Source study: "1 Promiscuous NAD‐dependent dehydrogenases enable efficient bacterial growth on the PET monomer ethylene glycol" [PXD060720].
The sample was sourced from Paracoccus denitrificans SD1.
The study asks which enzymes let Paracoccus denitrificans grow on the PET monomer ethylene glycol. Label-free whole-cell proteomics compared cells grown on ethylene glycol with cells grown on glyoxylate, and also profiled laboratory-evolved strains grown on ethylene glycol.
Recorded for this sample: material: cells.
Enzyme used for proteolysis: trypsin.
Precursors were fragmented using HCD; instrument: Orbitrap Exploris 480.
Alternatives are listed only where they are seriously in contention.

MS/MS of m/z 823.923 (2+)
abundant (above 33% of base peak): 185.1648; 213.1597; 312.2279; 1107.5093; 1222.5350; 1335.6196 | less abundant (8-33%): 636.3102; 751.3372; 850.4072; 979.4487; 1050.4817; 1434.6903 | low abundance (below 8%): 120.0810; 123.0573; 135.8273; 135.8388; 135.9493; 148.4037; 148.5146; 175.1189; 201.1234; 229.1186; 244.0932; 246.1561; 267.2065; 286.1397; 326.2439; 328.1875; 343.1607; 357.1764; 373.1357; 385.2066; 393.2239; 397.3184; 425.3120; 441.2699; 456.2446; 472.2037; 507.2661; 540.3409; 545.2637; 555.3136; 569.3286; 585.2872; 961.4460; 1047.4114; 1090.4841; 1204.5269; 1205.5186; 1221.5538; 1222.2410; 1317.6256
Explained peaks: y1 at 175.1189; y2 at 246.1561; y3 at 393.2239; y4 at 507.2661; y5 at 636.3102; y6 at 751.3372; y7 at 850.4072; y8 at 979.4487; y9 at 1050.4817; y10 at 1107.5093; y11 at 1222.5350; y12 at 1335.6196; y13 at 1434.6903; b2 at 213.1597; b3 at 312.2279; b4 at 425.3120; b5 at 540.3409; y8-H2O at 961.4460; y10-NH3 at 1090.4841; y11-H2O at 1204.5269; a2 at 185.1648; a4 at 397.3184; internal-ID-CO at 201.1234; internal-ID at 229.1186; internal-EN at 244.0932; internal-IDG at 286.1397; internal-LVI at 326.2439; internal-VID at 328.1875; internal-IDGA at 357.1764; internal-DGAE at 373.1357; internal-VIDG at 385.2066; internal-LVID at 441.2699; imm. F at 120.0810
Proposed peptide: VLVIDGAEVN[Deamidated]ENFAR
Confidence: 99%
Molecular formula: C72H115N19O25
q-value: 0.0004
Protein match: Large ribosomal subunit protein uL4 (rplD, A1B028)
Residues: 150-164
Organism: Paracoccus denitrificans
Order not fixed by the main ion series: V1-L2